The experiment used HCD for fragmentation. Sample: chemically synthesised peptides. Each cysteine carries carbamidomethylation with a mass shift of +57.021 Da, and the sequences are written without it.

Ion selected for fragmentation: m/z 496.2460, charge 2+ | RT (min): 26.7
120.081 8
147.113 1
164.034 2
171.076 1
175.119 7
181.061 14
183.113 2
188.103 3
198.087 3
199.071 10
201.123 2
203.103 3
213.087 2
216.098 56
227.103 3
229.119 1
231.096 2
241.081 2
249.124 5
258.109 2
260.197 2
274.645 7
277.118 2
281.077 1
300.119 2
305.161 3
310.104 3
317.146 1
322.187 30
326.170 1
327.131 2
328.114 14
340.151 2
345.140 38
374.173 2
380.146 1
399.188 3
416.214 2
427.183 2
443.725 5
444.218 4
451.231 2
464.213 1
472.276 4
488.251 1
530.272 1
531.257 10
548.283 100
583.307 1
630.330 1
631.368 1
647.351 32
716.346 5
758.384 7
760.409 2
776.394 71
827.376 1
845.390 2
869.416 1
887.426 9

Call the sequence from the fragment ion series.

The precursor has m/z 496.2460 and charge 2+, which gives a neutral mass of 990.477 Da.

y series, C-terminal end first, starting from the mass of water plus a proton (19.018):
y1 175.119: +156.101 = R
y2 322.187: +147.068 = F
y3 451.231: +129.044 = E
y4 548.283: +97.052 = P
y5 647.351: +99.068 = V
y6 776.394: +129.043 = E
From: last y ion; to: whole peptide (MH+); difference: 215.09 = a gap consistent with N + T, or Q + S

b series, read from the N-terminus, starting from a proton (1.007):
b2 216.098: +215.091 = a gap consistent with N + T, or Q + S
b3 345.140: +129.042 = E

Sequence with mass gaps: [215.091 Da]EVPEFR.

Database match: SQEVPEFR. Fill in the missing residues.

SQ accounts for the 215.091 gap (calc. 215.091).
Calculated mass 990.477 Da; observed 990.477 Da.

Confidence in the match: 0.99
What each peak is: 120.081 is imm(F), 175.119 is y1, 188.103 is a2, 198.087 is b2-H2O, 199.071 is b2-NH3, 201.123 is internal EV-CO, 216.098 is b2, 227.103 is internal PE, 229.119 is internal EV, 249.124 is internal EF-CO, 258.109 is internal QE, 274.645 is y4^2, 277.118 is internal EF, 305.161 is y2-NH3, 317.146 is a3, 322.187 is y2, 326.170 is internal EVP, 327.131 is b3-H2O, 328.114 is b3-NH3, 345.140 is b3, 374.173 is internal PEF, 427.183 is b4-NH3, 443.725 is y7-H2O^2, 444.218 is y7-NH3^2, 451.231 is y3, 530.272 is y4-H2O, 531.257 is y4-NH3, 548.283 is y4, 630.330 is y5-NH3, 647.351 is y5, 758.384 is y6-H2O, 776.394 is y6, 887.426 is y7-NH3